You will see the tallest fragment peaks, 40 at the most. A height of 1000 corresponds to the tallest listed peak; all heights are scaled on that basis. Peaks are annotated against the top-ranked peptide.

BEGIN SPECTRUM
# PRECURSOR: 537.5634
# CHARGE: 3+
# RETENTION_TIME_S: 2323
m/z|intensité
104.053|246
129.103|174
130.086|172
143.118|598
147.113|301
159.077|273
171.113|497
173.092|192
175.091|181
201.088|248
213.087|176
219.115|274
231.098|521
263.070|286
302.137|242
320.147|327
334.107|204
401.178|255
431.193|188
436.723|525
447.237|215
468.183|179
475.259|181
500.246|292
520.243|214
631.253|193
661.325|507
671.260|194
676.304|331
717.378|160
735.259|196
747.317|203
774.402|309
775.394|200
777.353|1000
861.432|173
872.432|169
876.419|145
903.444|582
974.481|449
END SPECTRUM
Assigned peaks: y1 = 147.113, y3 = 447.237, y5 = 676.304, y6 = 777.353, y7 = 876.419, b2 = 263.070, b3 = 334.107, b7 = 735.259, y1-H2O = 129.103, y1-NH3 = 130.086, b7-CH4SO = 671.260, internal TNDH = 468.183, imm. M = 104.053
Sequence: M[Oxidation]DATANDVTNDHYK
How sure: high
Competing matches: n/a
Formula: C65H99N19O27S
Explained intensity: 31%
Bonds covered: 7 of 13
Neutral mass: 1609.668 Da

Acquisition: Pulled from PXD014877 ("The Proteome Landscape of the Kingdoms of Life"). The sample: organism: Gallus gallus; fraction: high-pH fraction 7. Proteins were proteolysed with trypsin. Tandem mass spectra were obtained on Q Exactive by means of HCD fragmentation.